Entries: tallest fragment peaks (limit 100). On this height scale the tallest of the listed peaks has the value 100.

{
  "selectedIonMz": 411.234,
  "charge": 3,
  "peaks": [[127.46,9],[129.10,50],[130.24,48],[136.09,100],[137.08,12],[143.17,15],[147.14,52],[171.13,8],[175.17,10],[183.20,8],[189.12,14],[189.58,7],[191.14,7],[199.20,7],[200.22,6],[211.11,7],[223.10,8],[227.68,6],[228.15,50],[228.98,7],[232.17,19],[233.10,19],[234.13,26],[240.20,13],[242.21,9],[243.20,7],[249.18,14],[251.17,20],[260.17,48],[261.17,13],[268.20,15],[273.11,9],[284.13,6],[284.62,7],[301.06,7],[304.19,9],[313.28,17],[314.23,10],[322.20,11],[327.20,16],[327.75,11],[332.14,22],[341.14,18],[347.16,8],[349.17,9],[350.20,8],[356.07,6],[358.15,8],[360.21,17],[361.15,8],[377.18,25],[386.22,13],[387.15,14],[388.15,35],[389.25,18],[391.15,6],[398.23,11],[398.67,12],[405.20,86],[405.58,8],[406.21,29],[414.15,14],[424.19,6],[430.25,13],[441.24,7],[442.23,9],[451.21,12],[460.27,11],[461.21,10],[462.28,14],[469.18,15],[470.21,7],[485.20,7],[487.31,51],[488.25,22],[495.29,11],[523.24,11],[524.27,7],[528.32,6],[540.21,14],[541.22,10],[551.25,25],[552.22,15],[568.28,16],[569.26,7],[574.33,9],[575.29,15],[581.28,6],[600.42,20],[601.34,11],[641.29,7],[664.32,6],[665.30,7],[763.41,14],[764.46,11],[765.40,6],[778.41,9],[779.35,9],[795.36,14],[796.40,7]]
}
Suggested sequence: M[Oxidation]ALHYIGGILK
Estimated confidence: very strong, 99%
Modified residues: oxidation on M1; Theoretical neutral mass: 1230.6795 Da; Backbone bonds with an ion: 7 of 10; Precursor neutral mass: 1230.680 Da
Explained peaks:
- imm. Y, 136.09
- prec-H2O^3, 405.20
- y1, 147.14
- y5, 487.31
- y1-H2O, 129.10
- y2, 260.17
- b3, 332.14
- y5 isotope, 488.25
- y6, 600.42
- b4, 469.18
- y7, 763.41
- y4, 430.25
- b4-H2O or y8^2, 451.21
- a3, 304.19
- y2-H2O, 242.21
- a4, 441.24
- a2, 191.14

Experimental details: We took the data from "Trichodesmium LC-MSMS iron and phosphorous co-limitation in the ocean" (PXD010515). The material is from Trichodesmium erythraeum IMS101. The sample: strain: IMS101. The proteins underwent trypsin digestion. Acquisition was done on Orbitrap Fusion. Fragment tolerance: 0.5 m/z.